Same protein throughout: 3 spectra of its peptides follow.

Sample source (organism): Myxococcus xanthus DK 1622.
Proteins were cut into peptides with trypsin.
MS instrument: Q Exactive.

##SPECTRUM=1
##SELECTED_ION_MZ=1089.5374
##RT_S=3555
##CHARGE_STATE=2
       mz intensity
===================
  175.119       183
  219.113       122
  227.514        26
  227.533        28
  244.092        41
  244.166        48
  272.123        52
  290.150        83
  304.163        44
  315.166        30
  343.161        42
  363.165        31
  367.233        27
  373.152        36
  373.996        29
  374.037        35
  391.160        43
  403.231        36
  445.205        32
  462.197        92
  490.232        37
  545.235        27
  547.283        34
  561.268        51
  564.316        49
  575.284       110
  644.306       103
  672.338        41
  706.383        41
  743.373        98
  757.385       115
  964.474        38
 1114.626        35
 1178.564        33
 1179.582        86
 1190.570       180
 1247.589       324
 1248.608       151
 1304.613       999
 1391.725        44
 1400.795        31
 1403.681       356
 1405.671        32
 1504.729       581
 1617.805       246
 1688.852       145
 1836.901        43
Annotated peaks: 175.119 [y1], 304.163 [y2], 564.316 [y4], 706.383 [y6], 964.474 [y8], 1190.570 [y10], 1247.589 [y11], 1304.613 [y12], 1403.681 [y13], 1504.729 [y14], 1617.805 [y15], 1688.852 [y16], 272.123 [b3], 343.161 [b4], 490.232 [b5], 561.268 [b6], 547.283 [y4-NH3], 757.385 [b8-H2O], 315.166 [a4], 219.113 [AF internal], 244.092 [GDA internal], 290.150 [AFA internal], 391.160 [GDAF internal]
Possible peptides:
1) VGDAFALTVGGPEEEAAFLER | 0.99

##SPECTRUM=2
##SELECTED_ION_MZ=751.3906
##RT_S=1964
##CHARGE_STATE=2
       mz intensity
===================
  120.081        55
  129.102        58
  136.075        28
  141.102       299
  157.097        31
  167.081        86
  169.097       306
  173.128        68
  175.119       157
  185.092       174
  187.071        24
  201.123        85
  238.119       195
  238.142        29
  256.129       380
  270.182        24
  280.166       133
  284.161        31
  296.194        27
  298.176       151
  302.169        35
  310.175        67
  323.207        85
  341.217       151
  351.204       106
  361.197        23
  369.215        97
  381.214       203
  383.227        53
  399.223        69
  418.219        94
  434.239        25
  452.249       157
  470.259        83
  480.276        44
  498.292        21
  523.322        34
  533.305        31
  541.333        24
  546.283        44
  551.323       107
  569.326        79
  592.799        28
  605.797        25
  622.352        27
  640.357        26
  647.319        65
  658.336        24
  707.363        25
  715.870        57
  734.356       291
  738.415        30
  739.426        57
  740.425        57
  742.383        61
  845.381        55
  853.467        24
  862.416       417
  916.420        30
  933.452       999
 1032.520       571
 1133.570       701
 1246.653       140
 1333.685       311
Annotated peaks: 175.119 [y1], 361.197 [y2], 418.219 [y3], 546.283 [y4], 647.319 [y5], 734.356 [y6], 862.416 [y7], 933.452 [y8], 1032.520 [y9], 1133.570 [y10], 1246.653 [y11], 1333.685 [y12], 715.870 [y13^2+], 169.097 [b2], 256.129 [b3], 369.215 [b4], 470.259 [b5], 569.326 [b6], 845.381 [y7-NH3], 916.420 [y8-NH3], 658.336 [y12-H2O^2+], 707.363 [y13-NH3^2+], 238.119 [b3-H2O], 351.204 [b4-H2O], 452.249 [b5-H2O], 551.323 [b6-H2O], 622.352 [b7-H2O], 141.102 [a2], 341.217 [a4], 541.333 [a6], 742.383 [precursor-H2O^2+], 157.097 [PS-CO internal], 167.081 [PS-H2O internal], 173.128 [SL-CO internal], 185.092 [PS internal], 201.123 [SL internal], 280.166 [PSL-H2O internal], 284.161 [SLT-H2O internal], 298.176 [PSL internal], 302.169 [SLT internal], 399.223 [PSLT internal], 498.292 [PSLTV internal]
Possible peptides:
1) APSLTVAQSTQGWR | 0.99

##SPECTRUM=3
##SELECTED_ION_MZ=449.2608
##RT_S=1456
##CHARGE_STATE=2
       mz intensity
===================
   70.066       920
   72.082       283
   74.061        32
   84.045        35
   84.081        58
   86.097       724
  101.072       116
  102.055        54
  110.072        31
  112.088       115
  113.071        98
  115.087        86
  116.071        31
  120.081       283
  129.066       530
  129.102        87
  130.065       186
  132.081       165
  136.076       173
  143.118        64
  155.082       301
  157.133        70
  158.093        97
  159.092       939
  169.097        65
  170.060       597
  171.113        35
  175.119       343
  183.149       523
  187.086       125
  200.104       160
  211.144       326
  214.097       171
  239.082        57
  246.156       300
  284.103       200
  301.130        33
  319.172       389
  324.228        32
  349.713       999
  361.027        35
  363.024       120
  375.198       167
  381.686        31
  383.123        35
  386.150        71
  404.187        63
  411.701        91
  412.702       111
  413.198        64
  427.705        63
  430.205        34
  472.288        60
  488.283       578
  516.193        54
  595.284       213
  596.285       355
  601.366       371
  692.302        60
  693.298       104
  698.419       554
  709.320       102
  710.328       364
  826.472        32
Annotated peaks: 175.119 [y1], 246.156 [y2], 375.198 [y3], 488.283 [y4], 601.366 [y5], 698.419 [y6], 349.713 [y6^2+], 826.472 [y8], 129.066 [b2], 200.104 [b3], 158.093 [y1-NH3], 101.072 [a2], 169.097 [AP internal], 183.149 [PL-CO internal], 211.144 [PL internal], 324.228 [PLL internal], 70.066 [immonium P], 84.045 [immonium E-H2O], 86.097 [immonium L/I], 102.055 [immonium E], 112.088 [immonium R-NH3]
Possible peptides:
1) AGAPLLEAR | 0.99

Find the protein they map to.
Uncharacterized protein (MXAN_4011, Q1D582).

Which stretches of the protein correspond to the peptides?
VGDAFALTVGGPEEEAAFLER (61-81), AGAPLLEAR (97-105), APSLTVAQSTQGWR (106-119).

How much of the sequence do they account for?
20% (44 of 222 residues).